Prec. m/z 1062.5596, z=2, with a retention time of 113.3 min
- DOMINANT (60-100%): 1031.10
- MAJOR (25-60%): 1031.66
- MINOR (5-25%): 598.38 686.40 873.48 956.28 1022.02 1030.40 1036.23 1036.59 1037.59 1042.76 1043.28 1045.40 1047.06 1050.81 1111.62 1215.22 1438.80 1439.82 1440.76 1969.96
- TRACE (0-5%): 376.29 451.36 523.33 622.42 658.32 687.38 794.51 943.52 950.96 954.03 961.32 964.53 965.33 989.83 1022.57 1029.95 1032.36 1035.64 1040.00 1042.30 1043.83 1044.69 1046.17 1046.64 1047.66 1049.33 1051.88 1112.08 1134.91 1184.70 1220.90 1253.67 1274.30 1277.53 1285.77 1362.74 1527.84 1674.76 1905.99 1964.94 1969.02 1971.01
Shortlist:
1. (tmtpro)-AM(ox)YPGTFYFQFK(tmtpro) 90%
Mods: a TMTpro tag on the N-terminus, oxidation on M2 and a TMTpro tag on K12
Formula: C91[13C]14H148N16[15N]4O24S
Calculated mass: 2123.1047 Da
Mass error: -0.0 ppm
Explained intensity: 10%
Cleavages seen: 7 of 11
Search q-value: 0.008
Residues the ladder does not order: P4-F7, F9-Q10
Interpreted peaks: b1 = 376.29; y1 = 451.36; b2 = 523.33; y2 = 598.38; a3 = 658.32; b3 = 686.40; y4 = 873.48; y5 = 1036.59; y9 = 1438.80

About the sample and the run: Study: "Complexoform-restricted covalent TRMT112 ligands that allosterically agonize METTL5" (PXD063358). Sample organism: Homo sapiens. Recorded for this sample: strain: Ramos; material: cells; extract: streptavidin enrichment of probe-labelled proteins (protein-directed ABPP); method: TMT multiplex, MS3, Orbitrap; multiplexed conditions: DMSO or competitors FWG-1A, FWG-1B, FWG-2A, FWG-2B (50 µM, 3 h) followed by alkyne probes FWG-3A, FWG-3B, FWG-4A, FWG-4B (10 µM, 1 h); fraction: 01. The proteins were cleaved with trypsin. Fragmentation = CID. Fragment masses are of low resolution, good to about 0.5 m/z.